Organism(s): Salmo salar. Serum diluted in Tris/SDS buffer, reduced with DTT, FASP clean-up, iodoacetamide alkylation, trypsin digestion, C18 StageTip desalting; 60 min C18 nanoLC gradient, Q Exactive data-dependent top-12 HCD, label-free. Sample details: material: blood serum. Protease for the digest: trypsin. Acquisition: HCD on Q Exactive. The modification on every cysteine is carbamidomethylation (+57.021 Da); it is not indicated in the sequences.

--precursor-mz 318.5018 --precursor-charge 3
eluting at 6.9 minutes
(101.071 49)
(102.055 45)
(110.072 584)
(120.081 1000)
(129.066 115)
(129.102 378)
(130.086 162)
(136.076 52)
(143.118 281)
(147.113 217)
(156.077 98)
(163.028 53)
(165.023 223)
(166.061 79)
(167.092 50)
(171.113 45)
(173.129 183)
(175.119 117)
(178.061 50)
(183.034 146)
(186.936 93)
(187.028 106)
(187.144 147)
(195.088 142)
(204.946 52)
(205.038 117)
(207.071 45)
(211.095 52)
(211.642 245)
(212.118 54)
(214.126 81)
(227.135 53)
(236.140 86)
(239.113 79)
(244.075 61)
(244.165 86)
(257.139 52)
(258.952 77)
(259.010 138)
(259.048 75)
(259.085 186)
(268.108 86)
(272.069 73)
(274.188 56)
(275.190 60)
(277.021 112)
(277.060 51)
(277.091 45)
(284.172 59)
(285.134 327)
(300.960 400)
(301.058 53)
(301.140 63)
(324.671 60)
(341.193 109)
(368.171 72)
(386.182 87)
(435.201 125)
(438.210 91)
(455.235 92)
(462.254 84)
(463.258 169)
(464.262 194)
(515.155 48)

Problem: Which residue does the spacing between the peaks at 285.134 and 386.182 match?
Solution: The interval measures 101.048 and matches threonine (T), residue mass 101.048.

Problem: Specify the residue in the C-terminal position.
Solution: K = lysine.

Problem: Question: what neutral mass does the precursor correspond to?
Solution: The m/z less the proton mass (1.00728), all multiplied by 3, is 952.484 Da.

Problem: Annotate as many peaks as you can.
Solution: 110.072 is immonium H, 120.081 is immonium F, 129.102 is y1-H2O, 130.086 is y1-NH3, 147.113 is y1, 257.139 is a2, 284.172 is y2, 285.134 is b2, 341.193 is y3, 368.171 is b3-H2O, 386.182 is b3, 438.210 is y4-NH3, 455.235 is y4

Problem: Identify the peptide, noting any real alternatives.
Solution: FHTINGHK, probability 99%

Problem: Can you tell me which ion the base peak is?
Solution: The identity of the m/z 120.081 peak is immonium F: the immonium ion of phenylalanine.

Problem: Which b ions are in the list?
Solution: b2 and b3.

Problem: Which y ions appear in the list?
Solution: y1, y2, y3 and y4.

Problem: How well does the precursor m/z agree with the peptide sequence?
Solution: Calculation gives m/z 318.5032, hence an error of -4.5 ppm.